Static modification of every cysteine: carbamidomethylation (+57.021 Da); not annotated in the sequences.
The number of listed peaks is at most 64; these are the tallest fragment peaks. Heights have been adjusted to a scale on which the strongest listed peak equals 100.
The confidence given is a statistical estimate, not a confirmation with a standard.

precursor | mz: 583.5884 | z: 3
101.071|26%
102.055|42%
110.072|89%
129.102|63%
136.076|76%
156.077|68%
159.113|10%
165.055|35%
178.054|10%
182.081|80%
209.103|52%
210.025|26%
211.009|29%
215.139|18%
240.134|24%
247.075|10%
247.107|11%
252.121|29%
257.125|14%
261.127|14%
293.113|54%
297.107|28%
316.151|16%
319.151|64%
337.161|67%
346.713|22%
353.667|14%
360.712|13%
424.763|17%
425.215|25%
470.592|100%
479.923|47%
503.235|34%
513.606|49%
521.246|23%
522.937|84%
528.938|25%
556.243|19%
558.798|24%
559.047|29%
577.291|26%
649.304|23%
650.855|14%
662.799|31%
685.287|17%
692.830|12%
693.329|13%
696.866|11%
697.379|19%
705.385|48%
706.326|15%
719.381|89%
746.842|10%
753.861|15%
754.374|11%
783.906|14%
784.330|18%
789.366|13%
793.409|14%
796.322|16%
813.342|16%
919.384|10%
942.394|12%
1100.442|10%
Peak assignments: 182.08 [y1]; 297.11 [y2]; 556.24 [y4]; 685.29 [y5]; 813.34 [y6]; 942.39 [y7]; 209.10 [b2]; 337.16 [b3]; 521.25 [b5]; 261.13 [b5²⁺]; 649.30 [b6]; 706.33 [b7]; 353.67 [b7²⁺]; 796.32 [y6-NH3]; 319.15 [b3-H2O]; 503.24 [b5-H2O]; 252.12 [b5-H2O²⁺]; 316.15 [b6-H2O²⁺]; 789.37 [b8-H2O]; 919.38 [b9-NH3]; 101.07 [Imm-Q]; 102.06 [Imm-E]; 110.07 [Imm-H]; 136.08 [Imm-Y]
Leading candidate: HAQPSQGTEQEKMDY
Confidence: very strong
PTMs: none; Elemental formula: C72H109N21O28S; Monoisotopic mass: 1747.7472 Da; Error: -2.2 ppm; Share of listed intensity explained: 41%; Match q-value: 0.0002; Source protein: Rap guanine nucleotide exchange factor 4 (RAPGEF4, Q8WZA2); Protein positions: 555-569; Organism: Homo sapiens; Observed mass: 1747.743 Da; Residues the ladder does not order: H1-A2, P4-S5, K12-M13

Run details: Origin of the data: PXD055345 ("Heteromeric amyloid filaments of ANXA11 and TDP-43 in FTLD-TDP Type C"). Sample source (organism): Homo sapiens. The sample: material: prefrontal cortex, sarkosyl-insoluble filament extract; clinical group: FTLD-TDP type C; extract: sarkosyl-insoluble, chymotrypsin digest; fraction: 1. Protein cleavage by chymotrypsin. These are HCD spectra acquired on Q Exactive Plus.